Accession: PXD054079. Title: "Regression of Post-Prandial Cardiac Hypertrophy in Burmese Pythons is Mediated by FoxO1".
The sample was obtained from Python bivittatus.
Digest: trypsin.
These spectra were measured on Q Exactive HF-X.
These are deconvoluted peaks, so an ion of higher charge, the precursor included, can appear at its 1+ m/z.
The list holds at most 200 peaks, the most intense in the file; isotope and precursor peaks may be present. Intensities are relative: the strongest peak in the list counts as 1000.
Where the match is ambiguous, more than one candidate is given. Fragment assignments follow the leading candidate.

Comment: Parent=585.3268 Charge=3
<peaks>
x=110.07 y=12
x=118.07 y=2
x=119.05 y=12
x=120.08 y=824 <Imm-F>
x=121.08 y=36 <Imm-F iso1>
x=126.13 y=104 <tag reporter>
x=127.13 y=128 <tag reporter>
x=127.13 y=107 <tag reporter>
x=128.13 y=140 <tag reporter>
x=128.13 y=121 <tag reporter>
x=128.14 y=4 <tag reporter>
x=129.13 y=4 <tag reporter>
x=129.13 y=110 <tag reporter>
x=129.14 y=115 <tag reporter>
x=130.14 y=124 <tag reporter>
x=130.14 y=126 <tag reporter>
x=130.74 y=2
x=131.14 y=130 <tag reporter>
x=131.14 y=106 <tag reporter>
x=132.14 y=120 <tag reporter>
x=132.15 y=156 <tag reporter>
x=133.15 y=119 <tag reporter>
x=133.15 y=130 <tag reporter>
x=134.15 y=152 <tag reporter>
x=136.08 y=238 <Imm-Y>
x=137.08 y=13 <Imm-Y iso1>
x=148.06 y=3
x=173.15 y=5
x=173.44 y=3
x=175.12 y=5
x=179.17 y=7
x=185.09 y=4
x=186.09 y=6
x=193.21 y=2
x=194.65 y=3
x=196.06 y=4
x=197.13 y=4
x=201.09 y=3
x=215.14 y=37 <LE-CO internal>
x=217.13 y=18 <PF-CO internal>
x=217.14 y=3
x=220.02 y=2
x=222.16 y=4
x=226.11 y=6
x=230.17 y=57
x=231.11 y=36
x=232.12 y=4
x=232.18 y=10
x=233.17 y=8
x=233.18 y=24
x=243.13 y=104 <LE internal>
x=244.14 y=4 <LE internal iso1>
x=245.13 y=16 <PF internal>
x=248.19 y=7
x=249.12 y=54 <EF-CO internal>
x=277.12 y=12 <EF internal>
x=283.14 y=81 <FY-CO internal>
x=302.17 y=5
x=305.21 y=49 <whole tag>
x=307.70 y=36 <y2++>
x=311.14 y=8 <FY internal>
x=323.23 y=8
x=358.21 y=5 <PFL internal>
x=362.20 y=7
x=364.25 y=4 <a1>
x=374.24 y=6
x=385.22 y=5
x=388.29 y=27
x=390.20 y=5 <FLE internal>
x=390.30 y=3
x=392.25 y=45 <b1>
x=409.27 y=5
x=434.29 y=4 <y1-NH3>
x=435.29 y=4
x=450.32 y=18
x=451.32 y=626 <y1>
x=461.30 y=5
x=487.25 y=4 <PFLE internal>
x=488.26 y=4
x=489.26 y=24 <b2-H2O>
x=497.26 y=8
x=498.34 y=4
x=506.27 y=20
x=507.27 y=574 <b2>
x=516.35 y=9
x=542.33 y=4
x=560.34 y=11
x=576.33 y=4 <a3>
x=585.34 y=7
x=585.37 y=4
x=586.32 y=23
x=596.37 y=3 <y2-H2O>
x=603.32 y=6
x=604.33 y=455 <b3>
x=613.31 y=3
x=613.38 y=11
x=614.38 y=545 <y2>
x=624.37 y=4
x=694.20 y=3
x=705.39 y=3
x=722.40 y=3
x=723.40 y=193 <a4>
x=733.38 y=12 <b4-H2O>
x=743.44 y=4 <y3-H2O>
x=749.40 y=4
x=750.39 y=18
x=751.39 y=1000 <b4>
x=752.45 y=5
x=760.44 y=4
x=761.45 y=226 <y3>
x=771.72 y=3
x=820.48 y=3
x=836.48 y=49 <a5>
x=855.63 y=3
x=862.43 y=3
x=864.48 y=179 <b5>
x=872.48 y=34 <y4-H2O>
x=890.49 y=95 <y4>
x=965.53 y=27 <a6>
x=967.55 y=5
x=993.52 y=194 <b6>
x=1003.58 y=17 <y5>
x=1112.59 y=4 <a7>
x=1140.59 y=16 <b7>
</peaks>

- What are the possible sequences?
  (+304.21)-SDPFLEFYK(+304.21) (prob. 99%)

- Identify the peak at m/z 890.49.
  The signal at m/z 890.49 is annotated y4: the last 4 residues (EFYK), charge 1+.

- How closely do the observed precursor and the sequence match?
  theoretical_mz=585.3267; error=+0.1 ppm.

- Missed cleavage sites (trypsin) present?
  No missed cleavages.